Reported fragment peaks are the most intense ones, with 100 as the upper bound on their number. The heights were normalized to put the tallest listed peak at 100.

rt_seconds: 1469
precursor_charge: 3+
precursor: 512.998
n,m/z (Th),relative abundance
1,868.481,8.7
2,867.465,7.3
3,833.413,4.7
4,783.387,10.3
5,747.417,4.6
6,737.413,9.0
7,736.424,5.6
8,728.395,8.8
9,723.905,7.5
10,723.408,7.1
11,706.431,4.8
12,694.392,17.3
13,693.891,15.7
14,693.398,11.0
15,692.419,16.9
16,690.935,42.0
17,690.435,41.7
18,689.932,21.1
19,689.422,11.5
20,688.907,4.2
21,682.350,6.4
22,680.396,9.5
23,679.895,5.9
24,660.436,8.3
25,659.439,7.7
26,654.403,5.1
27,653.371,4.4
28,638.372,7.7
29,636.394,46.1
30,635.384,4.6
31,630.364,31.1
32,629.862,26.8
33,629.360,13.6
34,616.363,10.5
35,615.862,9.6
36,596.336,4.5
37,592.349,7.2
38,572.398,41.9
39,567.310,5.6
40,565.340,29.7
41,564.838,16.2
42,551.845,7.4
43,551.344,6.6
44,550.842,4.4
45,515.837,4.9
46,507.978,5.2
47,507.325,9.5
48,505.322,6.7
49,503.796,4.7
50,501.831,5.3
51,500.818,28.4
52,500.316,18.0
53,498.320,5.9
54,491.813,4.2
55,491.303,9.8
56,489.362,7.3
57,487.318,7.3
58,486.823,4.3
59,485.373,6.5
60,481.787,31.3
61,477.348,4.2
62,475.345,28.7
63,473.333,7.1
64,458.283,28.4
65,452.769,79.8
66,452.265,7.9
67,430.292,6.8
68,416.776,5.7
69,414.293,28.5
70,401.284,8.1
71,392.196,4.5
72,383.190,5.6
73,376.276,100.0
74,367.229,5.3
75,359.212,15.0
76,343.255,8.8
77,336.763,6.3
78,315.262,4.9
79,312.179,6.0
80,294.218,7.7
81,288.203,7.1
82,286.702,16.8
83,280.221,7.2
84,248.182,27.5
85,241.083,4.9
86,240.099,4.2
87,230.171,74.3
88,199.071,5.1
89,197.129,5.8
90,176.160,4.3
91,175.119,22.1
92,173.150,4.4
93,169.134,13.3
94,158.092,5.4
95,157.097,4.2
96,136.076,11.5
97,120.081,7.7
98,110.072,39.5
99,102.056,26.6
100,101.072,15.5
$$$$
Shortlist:
- (tmt)-K(tmt)ITTQMK(tmt): probable, 90%
PTMs: a TMT 6/10/11-plex tag on the N-terminus, a TMT 6/10/11-plex tag on K1 and a TMT 6/10/11-plex tag on K7; Bonds covered: 4 of 6; Protein match: Prolyl endopeptidase-like (Prepl, Q5HZA6); Position in protein: 697-703; Organism: Rattus norvegicus
Marked peaks:
- 101.072: immonium Q
- 230.171: intact tag
- 294.218: b1++
- 376.276: y1
- 401.284: b3++
- 515.837: b5++
- 736.424: y4

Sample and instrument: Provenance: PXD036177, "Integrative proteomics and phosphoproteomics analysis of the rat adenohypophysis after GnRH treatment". The sample originates from Rattus norvegicus. Experimental condition: material: adenohypophysis; multiplexed conditions: negative control and GnRH (gonadorelin) treated. Protease for the digest: trypsin. Fragmentation: HCD; instrument: Q Exactive HF.